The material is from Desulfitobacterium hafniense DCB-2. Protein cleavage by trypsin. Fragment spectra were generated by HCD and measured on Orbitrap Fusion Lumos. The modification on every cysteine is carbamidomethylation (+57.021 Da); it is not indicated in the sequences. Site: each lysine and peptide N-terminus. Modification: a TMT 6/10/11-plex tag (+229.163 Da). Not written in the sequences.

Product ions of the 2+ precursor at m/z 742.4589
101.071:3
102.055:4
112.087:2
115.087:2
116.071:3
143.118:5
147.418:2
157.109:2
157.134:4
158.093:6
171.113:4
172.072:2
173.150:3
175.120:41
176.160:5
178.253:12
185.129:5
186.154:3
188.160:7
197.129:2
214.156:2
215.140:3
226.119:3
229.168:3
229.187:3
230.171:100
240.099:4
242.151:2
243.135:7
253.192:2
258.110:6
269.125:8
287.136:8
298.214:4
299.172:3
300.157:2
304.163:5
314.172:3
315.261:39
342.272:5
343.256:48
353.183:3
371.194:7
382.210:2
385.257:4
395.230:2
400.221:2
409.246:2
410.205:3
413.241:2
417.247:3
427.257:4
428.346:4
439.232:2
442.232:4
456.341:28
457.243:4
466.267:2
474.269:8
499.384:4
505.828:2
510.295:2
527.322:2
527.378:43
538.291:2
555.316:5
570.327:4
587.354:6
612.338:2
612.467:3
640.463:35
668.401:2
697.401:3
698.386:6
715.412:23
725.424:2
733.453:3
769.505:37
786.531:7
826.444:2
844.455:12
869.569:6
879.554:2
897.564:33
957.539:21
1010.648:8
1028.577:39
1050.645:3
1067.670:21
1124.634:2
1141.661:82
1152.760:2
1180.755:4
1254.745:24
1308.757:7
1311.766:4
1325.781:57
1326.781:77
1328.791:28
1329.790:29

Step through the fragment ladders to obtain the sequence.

Neutral precursor mass: 1482.903 Da, from m/z 742.4589 at charge 2+.

y-ion ladder, read starting at the C-terminus, from H2O plus a proton (19.018):
y1 175.120: +156.102 = R
y2 304.163: +129.043 = E
y3 417.247: +113.084 = L/I
y4 474.269: +57.022 = G
y5 587.354: +113.085 = L/I
y6 715.412: +128.058 = Q
y7 844.455: +129.043 = E
y8 957.539: +113.084 = L/I
y9 1028.577: +71.038 = A
y10 1141.661: +113.084 = L/I
Gap between the last y ion and the whole peptide (MH+): 342.25 = L/I with the terminal +229.16

b series, read from the N-terminus, starting from a proton (1.007):
b1 343.256: +342.249 = L/I with the terminal +229.16
b2 456.341: +113.085 = L/I
b3 527.378: +71.037 = A
b4 640.463: +113.085 = L/I
b5 769.505: +129.042 = E
b6 897.564: +128.059 = Q
b7 1010.648: +113.084 = L/I
b8 1067.670: +57.022 = G
b9 1180.755: +113.085 = L/I
Remaining mass between the last b ion and MH+ - H2O: 285.14 = a gap (could be E + R, or V + W, in either order)

The peptide matched here is ILALEQLGLER; its mass is calculated as 1482.897 Da. The mass differences alone cannot distinguish L from I.

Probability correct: 99%
Labelled peaks: 230.171 is whole tag; 1141.661 is y10; 343.256 is b1; 527.378 is b3; 175.120 is y1; 1028.577 is y9; 315.261 is a1; 769.505 is b5; 640.463 is b4; 897.564 is b6; 456.341 is b2; 715.412 is y6; 957.539 is y8; 1067.670 is b8; 844.455 is y7; 1010.648 is b7; 287.136 is y2-17; 474.269 is y4; 371.194 is LEQ internal; 243.135 is LE internal; 258.110 is EQ internal; 587.354 is y5; 698.386 is y6-17; 158.093 is y1-17; 869.569 is a6; 304.163 is y2; 143.118 is LG-28 internal; 185.129 is LA internal; 298.214 is LAL internal; 570.327 is y5-17; 240.099 is EQ-18 internal; 457.243 is y4-17; 442.232 is ALEQ internal; 157.134 is LA-28 internal; 499.384 is a3; 1180.755 is b9; 428.346 is a2; 102.055 is immonium E; 427.257 is LALE internal; 171.113 is LG internal; 353.183 is LEQ-18 internal; 215.140 is LE-28 internal; 1050.645 is b8-17; 314.172 is ALE internal; 612.467 is a4; 299.172 is QLG internal; 101.071 is immonium Q; 697.401 is y6-18; 733.453 is p-18(2+); 417.247 is y3; 400.221 is y3-17; 112.087 is immonium R-17; 242.151 is QL internal; 1152.760 is a9; 826.444 is y7-18; 300.157 is GLE internal; 157.109 is y1-18; 1124.634 is y10-17; 413.241 is LGLE internal; 214.156 is QL-28 internal; 879.554 is b6-18